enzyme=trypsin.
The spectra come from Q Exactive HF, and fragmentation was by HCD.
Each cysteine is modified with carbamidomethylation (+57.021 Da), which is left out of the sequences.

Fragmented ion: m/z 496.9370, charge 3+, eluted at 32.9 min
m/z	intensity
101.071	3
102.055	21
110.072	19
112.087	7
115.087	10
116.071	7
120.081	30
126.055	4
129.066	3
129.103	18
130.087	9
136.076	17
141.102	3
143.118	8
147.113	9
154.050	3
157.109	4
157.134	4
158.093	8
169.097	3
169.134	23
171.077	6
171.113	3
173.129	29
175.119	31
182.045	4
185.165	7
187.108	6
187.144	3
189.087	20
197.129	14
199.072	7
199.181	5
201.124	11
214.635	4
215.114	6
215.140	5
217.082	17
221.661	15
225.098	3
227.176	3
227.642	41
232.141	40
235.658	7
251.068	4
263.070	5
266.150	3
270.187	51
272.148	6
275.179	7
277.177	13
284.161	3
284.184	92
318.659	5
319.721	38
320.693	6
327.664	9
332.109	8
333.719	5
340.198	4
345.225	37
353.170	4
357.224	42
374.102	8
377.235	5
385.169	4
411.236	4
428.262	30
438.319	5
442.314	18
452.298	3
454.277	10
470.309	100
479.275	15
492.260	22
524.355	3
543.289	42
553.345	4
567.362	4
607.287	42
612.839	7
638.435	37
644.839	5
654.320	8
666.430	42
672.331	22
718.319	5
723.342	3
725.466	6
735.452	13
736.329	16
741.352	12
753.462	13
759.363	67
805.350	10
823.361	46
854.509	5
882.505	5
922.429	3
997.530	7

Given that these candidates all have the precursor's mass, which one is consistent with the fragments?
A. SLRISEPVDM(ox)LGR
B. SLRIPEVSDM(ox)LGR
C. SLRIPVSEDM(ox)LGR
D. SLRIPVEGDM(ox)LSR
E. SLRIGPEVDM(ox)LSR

The answer is C. Counting the matched b and y ions gives 12 for A, 15 for B, 21 for C, 12 for D and 6 for E.

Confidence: 0.99
Matched peaks: 102.055 [imm(E)] | 112.087 [imm(R-NH3)] | 143.118 [internal LG-CO] | 157.109 [y(1)-H2O+] | 158.093 [y(1)-NH3+] | 169.097 [internal VS-H2O] | 169.134 [internal PV-CO] | 171.113 [internal LG] | 173.129 [a(2)+] | 175.119 [y(1)+] | 187.108 [internal VS] | 189.087 [internal SE-CO] | 197.129 [internal PV] | 199.072 [internal SE-H2O] | 201.124 [b(2)+] | 215.114 [y(2)-NH3+] | 217.082 [internal SE] | 232.141 [y(2)+] | 235.658 [b(4)++] | 263.070 [internal DM(ox)] | 266.150 [internal PVS-H2O] | 275.179 [b(5)-H2O++] | 284.161 [internal PVS] | 284.184 [b(5)++] | 332.109 [internal SED] | 333.719 [b(6)++] | 340.198 [b(3)-NH3+] | 345.225 [y(3)+] | 357.224 [b(3)+] | 377.235 [b(7)++] | 428.262 [y(4)-CH4SO+] | 442.314 [a(4)+] | 452.298 [b(4)-H2O+] | 470.309 [b(4)+] | 492.260 [y(4)+] | 543.289 [y(5)-CH4SO+] | 567.362 [b(5)+] | 607.287 [y(5)+] | 612.839 [y(11)-CH4SO++] | 638.435 [a(6)+] | 644.839 [y(11)++] | 666.430 [b(6)+] | 672.331 [y(6)-CH4SO+] | 718.319 [y(6)-H2O+] | 725.466 [a(7)+] | 735.452 [b(7)-H2O+] | 736.329 [y(6)+] | 753.462 [b(7)+] | 759.363 [y(7)-CH4SO+] | 805.350 [y(7)-H2O+] | 823.361 [y(7)+] | 854.509 [a(8)+] | 882.505 [b(8)+] | 922.429 [y(8)+] | 997.530 [b(9)+]